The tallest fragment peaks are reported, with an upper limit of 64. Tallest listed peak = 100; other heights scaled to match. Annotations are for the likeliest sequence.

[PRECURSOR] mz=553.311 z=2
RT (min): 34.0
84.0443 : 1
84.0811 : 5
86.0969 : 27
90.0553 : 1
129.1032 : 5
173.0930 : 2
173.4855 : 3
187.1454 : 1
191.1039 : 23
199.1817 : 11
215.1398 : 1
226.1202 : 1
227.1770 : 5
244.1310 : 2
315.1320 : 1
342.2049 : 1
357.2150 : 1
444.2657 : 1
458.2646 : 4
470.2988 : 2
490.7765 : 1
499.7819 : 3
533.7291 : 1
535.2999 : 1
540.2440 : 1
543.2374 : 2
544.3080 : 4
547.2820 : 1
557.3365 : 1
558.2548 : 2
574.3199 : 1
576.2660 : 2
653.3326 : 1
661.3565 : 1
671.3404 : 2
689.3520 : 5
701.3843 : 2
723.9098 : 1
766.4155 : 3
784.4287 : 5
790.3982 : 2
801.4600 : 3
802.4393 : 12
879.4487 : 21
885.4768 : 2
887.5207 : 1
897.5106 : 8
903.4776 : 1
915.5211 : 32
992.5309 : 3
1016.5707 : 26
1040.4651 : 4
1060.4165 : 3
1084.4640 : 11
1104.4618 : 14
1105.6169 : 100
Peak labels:
y1 +A: 90.0553
y2 +T: 191.1039
y9: 879.4487
y10 +I: 992.5309
b2 +II: 227.1770
b3 +D: 342.2049
b4 +K: 470.2988
b5 +S: 557.3365
b7 +GS: 701.3843
b8 +T: 802.4393
b9 +I: 915.5211
b9(2+): 458.2646
b10 +T: 1016.5707
y2-H2O: 173.0930
b8-H2O: 784.4287
b9-H2O: 897.5106
b10-H2O(2+): 499.7819
a2: 199.1817
a9: 887.5207
prec-H2O(2+): 544.3080
prec: 1105.6169
int(TI-CO): 187.1454
int(TI): 215.1398
int(DK): 244.1310
int(IDK): 357.2150
K-NH3 immonium: 84.0811
L/I immonium: 86.0969
Peptide candidates:
#1 IIDKSGSTITA (confidence 0.99)
Calculated mass: 1104.6027 Da
Share of listed intensity explained: 79%
Backbone bonds with an ion: 9 of 10
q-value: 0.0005
Protein match: AP-3 complex subunit mu-2 (AP3M2, P53677)
Protein's organism: Homo sapiens
Measured neutral mass: 1104.607 Da
Order not shown by the fragments: G6-S7

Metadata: Sample from Homo sapiens. Conditions of this sample: run type: fraction series; strain: SK-N-MC expressing HLA-A*02:01; material: cells; health: Ewing sarcoma; treatment: untreated; extract: HLA class I peptides (bb7.2 immunoprecipitation); fraction: 1. Data were acquired on peptides that had not been treated with a protease. Note that the instrument was Orbitrap Fusion.